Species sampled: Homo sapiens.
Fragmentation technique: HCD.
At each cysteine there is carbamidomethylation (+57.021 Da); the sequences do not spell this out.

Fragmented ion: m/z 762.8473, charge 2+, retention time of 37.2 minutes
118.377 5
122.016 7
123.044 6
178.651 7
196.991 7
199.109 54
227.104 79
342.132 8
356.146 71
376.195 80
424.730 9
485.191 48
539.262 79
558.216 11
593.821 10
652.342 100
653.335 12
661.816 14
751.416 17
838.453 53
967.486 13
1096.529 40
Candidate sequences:
  SDPEEESVLYSNR (almost certain)
Mods: none
Cleavages seen: 8 of 12
Protein match: Mitochondrial import receptor subunit TOM34 (TOMM34, Q15785)
Protein positions: 45-57
Organism: Homo sapiens
Observed mass: 1523.680 Da
Ions assigned: {"199.109": "int PE-CO", "227.104": "int PE", "342.132": "int DPE", "356.146": "int PEE", "376.195": "y3", "485.191": "int PEEE", "539.262": "y4", "652.342": "y5", "661.816": "y11++", "751.416": "y6", "838.453": "y7", "967.486": "y8", "1096.529": "y9"}